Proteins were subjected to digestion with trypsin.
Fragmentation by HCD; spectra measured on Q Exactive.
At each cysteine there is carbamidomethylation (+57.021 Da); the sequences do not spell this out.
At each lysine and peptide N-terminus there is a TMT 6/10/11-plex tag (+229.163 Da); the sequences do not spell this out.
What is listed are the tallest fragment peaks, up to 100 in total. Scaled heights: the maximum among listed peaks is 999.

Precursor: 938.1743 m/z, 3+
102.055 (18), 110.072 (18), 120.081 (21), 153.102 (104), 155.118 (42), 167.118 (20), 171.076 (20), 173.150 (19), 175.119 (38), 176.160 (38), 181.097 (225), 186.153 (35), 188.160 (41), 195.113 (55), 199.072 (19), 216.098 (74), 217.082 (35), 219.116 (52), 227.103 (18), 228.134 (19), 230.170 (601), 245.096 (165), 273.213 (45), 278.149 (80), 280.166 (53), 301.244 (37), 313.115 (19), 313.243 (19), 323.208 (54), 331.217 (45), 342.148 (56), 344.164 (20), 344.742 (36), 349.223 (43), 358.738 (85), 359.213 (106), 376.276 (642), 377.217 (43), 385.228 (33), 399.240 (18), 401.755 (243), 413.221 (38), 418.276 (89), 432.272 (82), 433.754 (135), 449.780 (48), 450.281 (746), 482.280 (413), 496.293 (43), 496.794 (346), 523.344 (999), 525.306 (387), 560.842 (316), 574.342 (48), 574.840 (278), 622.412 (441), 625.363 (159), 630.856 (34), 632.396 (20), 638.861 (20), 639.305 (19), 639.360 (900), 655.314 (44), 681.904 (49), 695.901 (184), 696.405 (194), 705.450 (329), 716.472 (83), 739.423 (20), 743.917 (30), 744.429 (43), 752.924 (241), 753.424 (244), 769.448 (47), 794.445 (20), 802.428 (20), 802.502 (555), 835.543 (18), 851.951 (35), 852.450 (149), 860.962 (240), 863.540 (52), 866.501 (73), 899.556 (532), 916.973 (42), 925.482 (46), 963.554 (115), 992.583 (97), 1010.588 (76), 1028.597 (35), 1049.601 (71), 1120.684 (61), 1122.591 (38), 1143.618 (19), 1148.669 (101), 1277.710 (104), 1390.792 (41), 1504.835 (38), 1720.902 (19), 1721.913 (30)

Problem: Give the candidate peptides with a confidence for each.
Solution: EKFEGVELNTDEPPM[Oxidation]VFK (0.99)

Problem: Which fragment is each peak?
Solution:
mz,ion
102.055,imm. E
120.081,imm. F
167.118,internal-PP-28
195.113,internal-PP
199.072,internal-TD-18
216.098,internal-NT
217.082,internal-TD
227.103,internal-EP
228.134,internal-LN
230.170,intact tag
245.096,internal-PM[Oxidation]
331.217,a1
342.148,internal-PPM[Oxidation]
344.164,internal-PM[Oxidation]V
358.738,b2^2+
359.213,b1
376.276,y1
385.228,y4^2+
401.755,y5-64^2+
432.272,b3^2+
433.754,y5^2+
450.281,y6-64^2+
482.280,y6^2+
496.794,b4^2+
523.344,y2
525.306,b5^2+
574.840,b6^2+
622.412,y3
639.360,b7^2+
695.901,b8^2+
696.405,b8^2+ 13C
705.450,y4-64
716.472,b2
743.917,b9-18^2+
752.924,b9^2+
753.424,b9^2+ 13C
769.448,y4
794.445,b10-18^2+
802.502,y5-64
835.543,a3
851.951,b11-18^2+
852.450,b11-17^2+
860.962,b11^2+
863.540,b3
866.501,y5
899.556,y6-64
916.973,b12-17^2+
925.482,b12^2+
963.554,y6
992.583,b4
1028.597,y7-64
1049.601,b5
1143.618,y8-64
1148.669,b6
1277.710,b7
1390.792,b8
1504.835,b9
1720.902,b11
1721.913,b11 13C

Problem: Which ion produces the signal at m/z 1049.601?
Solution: At m/z 1049.601: b5, corresponding to the first 5 residues (EKFEG), charge 1+.

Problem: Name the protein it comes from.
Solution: Ubiquitin carboxyl-terminal hydrolase 14 (Usp14, Q9JMA1), residues 13 to 30.